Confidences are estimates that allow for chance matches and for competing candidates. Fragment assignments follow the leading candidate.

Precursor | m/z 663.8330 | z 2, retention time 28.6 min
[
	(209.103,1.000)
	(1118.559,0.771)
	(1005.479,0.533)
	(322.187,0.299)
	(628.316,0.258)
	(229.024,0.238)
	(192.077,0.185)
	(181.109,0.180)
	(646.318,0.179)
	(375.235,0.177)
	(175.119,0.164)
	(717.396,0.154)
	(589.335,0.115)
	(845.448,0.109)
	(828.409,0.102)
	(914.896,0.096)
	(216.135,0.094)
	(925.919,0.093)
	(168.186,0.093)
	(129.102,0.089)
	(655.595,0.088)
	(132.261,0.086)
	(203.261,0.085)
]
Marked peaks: 175.119 y(1), 181.109 a(2), 209.103 b(2), 322.187 b(3), 375.235 y(3), 589.335 y(5), 628.316 y(10)++, 717.396 y(6), 845.448 y(7), 1005.479 y(8), 1118.559 y(9)
Peptide: AHLC[Carbamidomethyl]QQVDVTR
Probability: 0.99
PTMs: carbamidomethylation on C4
Calculated monoisotopic mass: 1325.6510 Da
Cleavages seen: 8 of 10
Protein's organism: Homo sapiens
Neutral mass: 1325.651 Da
Order not shown by the fragments: V7-D8, V9-T10

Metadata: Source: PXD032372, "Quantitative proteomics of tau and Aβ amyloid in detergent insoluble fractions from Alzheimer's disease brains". Sample species: Homo sapiens. Sample details: material: frontal cortex; clinical group: Alzheimer's disease. Proteins were proteolysed with trypsin. Precursors were fragmented using HCD; instrument: Orbitrap Eclipse.